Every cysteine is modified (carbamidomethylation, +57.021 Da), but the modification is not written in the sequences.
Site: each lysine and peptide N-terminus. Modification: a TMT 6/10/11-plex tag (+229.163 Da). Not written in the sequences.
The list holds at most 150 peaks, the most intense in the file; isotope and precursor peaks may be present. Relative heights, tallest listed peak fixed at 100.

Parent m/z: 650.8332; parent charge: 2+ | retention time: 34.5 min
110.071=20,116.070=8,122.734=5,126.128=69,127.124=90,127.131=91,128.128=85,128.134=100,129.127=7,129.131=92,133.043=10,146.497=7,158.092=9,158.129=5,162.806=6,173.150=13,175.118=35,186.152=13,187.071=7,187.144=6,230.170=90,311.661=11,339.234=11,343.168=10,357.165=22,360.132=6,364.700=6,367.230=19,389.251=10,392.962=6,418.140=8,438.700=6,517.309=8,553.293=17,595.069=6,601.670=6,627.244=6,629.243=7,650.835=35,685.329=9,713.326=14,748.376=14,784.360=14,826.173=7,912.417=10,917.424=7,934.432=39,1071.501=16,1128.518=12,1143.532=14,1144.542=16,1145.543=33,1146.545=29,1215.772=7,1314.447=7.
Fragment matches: 175.118 y1 +R, 389.251 y3 +TI, 517.309 y4 +Q, 748.376 y6 +CA, 934.432 y8 +GE, 367.230 b1 +H, 553.293 b3 +GE, 713.326 b4 +C, 357.165 b4^2, 784.360 b5 +A, 912.417 b6 +Q, 158.092 y1-17, 917.424 y8-17, 339.234 a1, 685.329 a4, 650.835 prec^2, 187.071 int. GE, 360.132 int. CAQ, 418.140 int. GECA, 110.071 H immonium, 133.043 C(cam) immonium, 230.170 intact tag, 126.128 tag reporter, 127.124 tag reporter, 127.131 tag reporter, 128.128 tag reporter, 128.134 tag reporter, 129.127 tag reporter, 129.131 tag reporter
First choice: HGECAQTIR (confidence 0.99)
Formula: C50[13C]4H90N17[15N]O17S
Monoisotopic mass: 1299.6557 Da
Matched intensity: 78%
Source protein: Phospholipase A-2-activating protein (PLAA, Q9Y263)
Protein's organism: Homo sapiens
Neutral mass: 1299.652 Da
Residues the ladder does not order: G2-E3, T7-I8

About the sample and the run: The sample was sourced from Homo sapiens. Cleavage enzyme: trypsin. The spectra were recorded on Q Exactive.